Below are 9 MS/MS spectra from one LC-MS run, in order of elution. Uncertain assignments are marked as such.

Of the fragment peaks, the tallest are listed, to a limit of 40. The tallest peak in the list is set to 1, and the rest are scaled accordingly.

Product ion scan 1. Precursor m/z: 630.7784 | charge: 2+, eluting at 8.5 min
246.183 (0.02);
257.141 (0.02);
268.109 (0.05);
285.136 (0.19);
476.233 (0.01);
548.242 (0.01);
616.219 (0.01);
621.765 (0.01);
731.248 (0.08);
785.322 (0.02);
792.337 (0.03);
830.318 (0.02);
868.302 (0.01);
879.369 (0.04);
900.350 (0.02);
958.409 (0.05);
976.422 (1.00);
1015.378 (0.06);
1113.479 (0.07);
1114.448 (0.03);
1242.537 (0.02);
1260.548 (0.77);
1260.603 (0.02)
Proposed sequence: FHPSSNDDDVK
Assignment confidence: 0.99
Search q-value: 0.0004
Neutral mass: 1259.542 Da
Order taken from the database: S5-D7
Marked peaks: y2 (246.183), y4 (476.233), y7 (792.337), y8 (879.369), y9 (976.422), y10 (1113.479), b2 (285.136), b7 (785.322), b8 (900.350), b9 (1015.378), b10 (1114.448), y9-H2O (958.409), y10-H2O(2+) (548.242), a2 (257.141), parent-H2O(2+) (621.765), parent (1260.548), int PSSNDD (616.219)

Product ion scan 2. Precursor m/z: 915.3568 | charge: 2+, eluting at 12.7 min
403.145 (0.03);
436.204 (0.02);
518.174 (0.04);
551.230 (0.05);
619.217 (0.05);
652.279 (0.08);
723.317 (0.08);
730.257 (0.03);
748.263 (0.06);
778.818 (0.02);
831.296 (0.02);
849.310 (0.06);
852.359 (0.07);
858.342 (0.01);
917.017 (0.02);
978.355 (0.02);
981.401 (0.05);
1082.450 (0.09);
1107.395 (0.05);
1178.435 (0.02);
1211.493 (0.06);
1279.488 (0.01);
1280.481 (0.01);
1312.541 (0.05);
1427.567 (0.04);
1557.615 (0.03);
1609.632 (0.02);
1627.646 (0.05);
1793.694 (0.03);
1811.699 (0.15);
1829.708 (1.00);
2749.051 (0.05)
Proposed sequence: DSAEDTETEEATDSDSK
Assignment confidence: 0.99
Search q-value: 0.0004
Neutral mass: 1828.699 Da
Order taken from the database: D1-S2, A3-E4, S14-K17
Marked peaks: y4 (436.204), y5 (551.230), y6 (652.279), y7 (723.317), y8 (852.359), y9 (981.401), y10 (1082.450), y11 (1211.493), y12 (1312.541), y13 (1427.567), y15 (1627.646), b4 (403.145), b5 (518.174), b6 (619.217), b7 (748.263), b8 (849.310), b9 (978.355), b10 (1107.395), b11 (1178.435), b12 (1279.488), y15-H2O (1609.632), b7-H2O (730.257), b8-H2O (831.296), parent (1829.708), b12 iso1 (1280.481)

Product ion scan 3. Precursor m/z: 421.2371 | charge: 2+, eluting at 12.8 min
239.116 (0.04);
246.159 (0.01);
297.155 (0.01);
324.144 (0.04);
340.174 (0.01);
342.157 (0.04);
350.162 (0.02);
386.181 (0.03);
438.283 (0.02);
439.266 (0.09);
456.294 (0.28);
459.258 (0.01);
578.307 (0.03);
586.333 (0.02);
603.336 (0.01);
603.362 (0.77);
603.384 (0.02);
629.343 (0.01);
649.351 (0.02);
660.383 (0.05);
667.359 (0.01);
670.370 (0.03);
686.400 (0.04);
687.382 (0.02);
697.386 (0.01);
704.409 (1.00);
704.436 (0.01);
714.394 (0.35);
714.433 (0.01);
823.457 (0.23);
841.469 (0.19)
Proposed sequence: HTFPIAR
Assignment confidence: 0.99
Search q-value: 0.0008
Neutral mass: 840.460 Da
Order taken from the database: P4-I5
Marked peaks: y2 (246.159), y4 (456.294), y5 (603.362), y6 (704.409), b2 (239.116), b3 (386.181), b6 (667.359), y4-H2O (438.283), y4-NH3 (439.266), y5-NH3 (586.333), y6-H2O (686.400), y6-NH3 (687.382), b5-H2O (578.307), b6-H2O (649.351), parent (841.469), int TFPI (459.258)

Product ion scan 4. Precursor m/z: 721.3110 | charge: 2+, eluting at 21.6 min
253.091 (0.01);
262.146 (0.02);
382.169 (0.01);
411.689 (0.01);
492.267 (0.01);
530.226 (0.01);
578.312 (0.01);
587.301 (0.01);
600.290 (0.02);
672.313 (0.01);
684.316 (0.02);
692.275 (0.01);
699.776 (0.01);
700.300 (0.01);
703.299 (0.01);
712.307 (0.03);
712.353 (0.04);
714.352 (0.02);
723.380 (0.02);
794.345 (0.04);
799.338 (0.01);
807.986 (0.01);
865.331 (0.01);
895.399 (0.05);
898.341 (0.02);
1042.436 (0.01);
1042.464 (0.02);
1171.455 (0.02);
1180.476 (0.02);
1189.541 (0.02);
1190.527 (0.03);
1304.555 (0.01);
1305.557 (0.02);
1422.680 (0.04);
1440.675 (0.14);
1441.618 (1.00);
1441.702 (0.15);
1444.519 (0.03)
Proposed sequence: HDFFTGC(cam)TVDSR
Assignment confidence: 0.90
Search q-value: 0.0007
Neutral mass: 1440.607 Da
Order taken from the database: G6-C7, T8-D10, S11-R12
Marked peaks: y2 (262.146), y7 (794.345), y8 (895.399), y9 (1042.464), y10 (1189.541), y11 (1304.555), b2 (253.091), b7 (865.331), b10 (1180.476), parent-H2O(2+) (712.307), parent (1441.618)

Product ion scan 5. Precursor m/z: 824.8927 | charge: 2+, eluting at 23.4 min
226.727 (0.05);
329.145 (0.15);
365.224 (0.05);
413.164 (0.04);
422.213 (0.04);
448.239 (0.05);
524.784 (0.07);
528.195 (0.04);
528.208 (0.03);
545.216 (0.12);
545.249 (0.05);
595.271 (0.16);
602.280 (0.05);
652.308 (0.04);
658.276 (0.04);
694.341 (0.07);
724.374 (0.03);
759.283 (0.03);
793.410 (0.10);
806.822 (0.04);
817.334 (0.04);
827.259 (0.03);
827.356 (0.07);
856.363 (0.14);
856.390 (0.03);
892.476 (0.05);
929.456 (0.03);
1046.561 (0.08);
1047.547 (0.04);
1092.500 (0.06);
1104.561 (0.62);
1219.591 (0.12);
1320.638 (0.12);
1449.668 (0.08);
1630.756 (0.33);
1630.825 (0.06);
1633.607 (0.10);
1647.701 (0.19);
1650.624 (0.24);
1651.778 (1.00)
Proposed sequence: AQETDPDVVVM(ox)ATEK
Assignment confidence: 0.99
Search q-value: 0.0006
Neutral mass: 1647.771 Da
Order taken from the database: A1-Q2, P6-D7, A12-K15
Marked peaks: y4 (448.239), y5 (595.271), y6 (694.341), y7 (793.410), y8 (892.476), y10 (1104.561), y11 (1219.591), y12 (1320.638), y13 (1449.668), b3 (329.145), b5 (545.216), b8 (856.363), y12-NH3(2+) (652.308), b4-NH3 (413.164), b5-NH3 (528.195)

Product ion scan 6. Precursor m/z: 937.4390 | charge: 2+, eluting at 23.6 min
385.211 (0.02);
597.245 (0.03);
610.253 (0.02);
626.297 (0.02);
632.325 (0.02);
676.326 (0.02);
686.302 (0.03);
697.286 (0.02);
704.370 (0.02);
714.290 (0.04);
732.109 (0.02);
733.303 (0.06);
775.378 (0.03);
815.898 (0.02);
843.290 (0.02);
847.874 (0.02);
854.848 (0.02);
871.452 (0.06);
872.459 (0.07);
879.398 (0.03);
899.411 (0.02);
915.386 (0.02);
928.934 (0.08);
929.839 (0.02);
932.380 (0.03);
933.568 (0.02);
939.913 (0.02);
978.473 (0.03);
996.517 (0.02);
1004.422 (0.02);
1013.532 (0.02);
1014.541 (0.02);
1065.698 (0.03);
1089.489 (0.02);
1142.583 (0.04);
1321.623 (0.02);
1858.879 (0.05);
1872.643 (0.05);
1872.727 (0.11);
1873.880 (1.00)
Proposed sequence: EGETDSIEAAPAAEGEVAK
Assignment confidence: 0.90
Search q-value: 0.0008
Neutral mass: 1872.863 Da
Order taken from the database: E1-I7, P11-A13, E14-K19
Marked peaks: y6 (632.325), y9 (871.452), y11 (1013.532), y12 (1142.583), b9 (932.380), y11-NH3 (996.517), b7-H2O (714.290), parent-NH3(2+) (928.934), y9 iso1 (872.459)

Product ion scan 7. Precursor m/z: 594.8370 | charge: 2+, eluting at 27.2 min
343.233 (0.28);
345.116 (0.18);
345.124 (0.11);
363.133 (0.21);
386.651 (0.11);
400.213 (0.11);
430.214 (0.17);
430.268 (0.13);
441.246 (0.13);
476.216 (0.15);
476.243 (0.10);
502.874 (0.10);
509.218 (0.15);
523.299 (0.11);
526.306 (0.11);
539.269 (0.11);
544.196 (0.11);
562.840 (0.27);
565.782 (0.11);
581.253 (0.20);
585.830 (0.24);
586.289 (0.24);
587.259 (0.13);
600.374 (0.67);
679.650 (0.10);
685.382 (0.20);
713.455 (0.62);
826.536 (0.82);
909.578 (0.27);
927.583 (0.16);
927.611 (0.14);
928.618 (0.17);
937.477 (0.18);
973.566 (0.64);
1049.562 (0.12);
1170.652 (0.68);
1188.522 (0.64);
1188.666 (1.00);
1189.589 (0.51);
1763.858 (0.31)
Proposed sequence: M(ox)NTILLGSPVK
Assignment confidence: 0.99
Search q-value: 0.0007
Neutral mass: 1187.659 Da
Order taken from the database: M1-N2, L6-G7, P9-K11
Marked peaks: y3 (343.233), y4 (430.268), y6 (600.374), y7 (713.455), y8 (826.536), y9 (927.583), b3 (363.133), b4 (476.216), y9-H2O (909.578), b3-H2O (345.124), parent-CH4SO(2+) (562.840), parent-H2O(2+) (585.830), parent (1188.666)

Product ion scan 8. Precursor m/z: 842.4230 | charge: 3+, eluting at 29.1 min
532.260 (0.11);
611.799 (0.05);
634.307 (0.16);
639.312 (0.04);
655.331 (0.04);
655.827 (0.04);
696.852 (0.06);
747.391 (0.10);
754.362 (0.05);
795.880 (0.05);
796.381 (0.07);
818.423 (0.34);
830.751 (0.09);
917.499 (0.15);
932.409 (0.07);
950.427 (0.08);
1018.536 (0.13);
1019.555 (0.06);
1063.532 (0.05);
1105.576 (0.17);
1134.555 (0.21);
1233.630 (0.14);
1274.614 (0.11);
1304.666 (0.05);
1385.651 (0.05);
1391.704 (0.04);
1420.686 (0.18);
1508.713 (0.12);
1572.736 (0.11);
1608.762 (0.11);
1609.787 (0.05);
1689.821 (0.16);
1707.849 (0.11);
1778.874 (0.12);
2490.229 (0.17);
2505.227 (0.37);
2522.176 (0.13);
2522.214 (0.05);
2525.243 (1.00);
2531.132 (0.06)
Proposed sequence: EGHAGLEQQLASAQSTVAIEQTEK
Assignment confidence: 0.90
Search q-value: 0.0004
Neutral mass: 2524.247 Da
Order taken from the database: E1-Q9, E20-K24
Marked peaks: y5 (634.307), y6 (747.391), y7 (818.423), y8 (917.499), y9 (1018.536), y10 (1105.576), y11 (1233.630), y12 (1304.666), y13 (1391.704), b9 (950.427), b10 (1063.532), b10(2+) (532.260), b11 (1134.555), b14 (1420.686), b15(2+) (754.362), b16 (1608.762), b17 (1707.849), b18 (1778.874), b9-H2O (932.409), b13-H2O (1274.614), b16-H2O(2+) (795.880), b16-NH3(2+) (796.381), b17-H2O (1689.821), parent (2525.243)

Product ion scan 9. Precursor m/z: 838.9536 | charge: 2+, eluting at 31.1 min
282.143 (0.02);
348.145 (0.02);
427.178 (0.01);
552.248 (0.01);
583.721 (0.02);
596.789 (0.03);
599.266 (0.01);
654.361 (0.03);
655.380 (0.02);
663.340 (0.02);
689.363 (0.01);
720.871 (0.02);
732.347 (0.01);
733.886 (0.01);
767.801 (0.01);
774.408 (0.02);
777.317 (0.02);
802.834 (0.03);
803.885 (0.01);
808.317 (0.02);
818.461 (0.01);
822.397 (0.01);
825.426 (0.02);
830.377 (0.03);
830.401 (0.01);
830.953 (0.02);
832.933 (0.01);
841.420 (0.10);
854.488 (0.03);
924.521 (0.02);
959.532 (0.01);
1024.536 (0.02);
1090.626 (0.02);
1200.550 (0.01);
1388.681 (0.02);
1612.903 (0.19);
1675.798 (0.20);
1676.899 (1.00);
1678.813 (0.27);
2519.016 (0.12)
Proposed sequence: TPM(ox)QIVHSLPPWVR
Assignment confidence: 0.60
Neutral mass: 1675.893 Da
Marked peaks: y5 (654.361), y7 (854.488), y9 (1090.626), b3-CH4SO (282.143), b9-CH4SO (959.532), parent (1676.899)

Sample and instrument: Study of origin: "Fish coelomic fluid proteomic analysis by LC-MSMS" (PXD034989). Sample details: organism: Oncorhynchus mykiss. Digestion: trypsin. Spectra were acquired on timsTOF Pro.